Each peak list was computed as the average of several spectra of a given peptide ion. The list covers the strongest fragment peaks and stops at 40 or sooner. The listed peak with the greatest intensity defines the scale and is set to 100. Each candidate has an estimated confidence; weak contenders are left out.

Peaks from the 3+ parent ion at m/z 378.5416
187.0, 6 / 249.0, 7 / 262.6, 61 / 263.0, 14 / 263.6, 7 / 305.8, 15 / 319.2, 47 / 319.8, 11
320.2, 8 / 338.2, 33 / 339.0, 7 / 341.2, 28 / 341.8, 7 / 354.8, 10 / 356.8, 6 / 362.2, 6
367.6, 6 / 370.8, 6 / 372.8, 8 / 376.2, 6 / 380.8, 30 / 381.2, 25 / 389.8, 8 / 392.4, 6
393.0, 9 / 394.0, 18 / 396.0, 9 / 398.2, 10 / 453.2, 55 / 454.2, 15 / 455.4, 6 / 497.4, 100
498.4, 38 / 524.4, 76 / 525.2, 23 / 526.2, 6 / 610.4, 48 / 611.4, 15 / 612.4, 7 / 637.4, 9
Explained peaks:
262.6	y4++
305.8	b5++
319.2	y5++
338.2	y2
341.2	b6++
389.8	b7-H2O++
398.2	b3
453.2	y3
454.2	y3 isotope
497.4	b4
498.4	b4 isotope
524.4	y4
610.4	b5
611.4	b5 isotope
637.4	y5
Rank 1: HFIVIADYR [0.99]
Calculated monoisotopic mass: 1132.6029 Da | Intensity explained: 69% | Bonds covered: 5 of 8 | Order not fixed by the main ion series: H1-I3, Y8-R9

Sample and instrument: The sample derives from Danio rerio. Ions fragmented via CID. Fragment masses are of low resolution, good to about 0.5 m/z.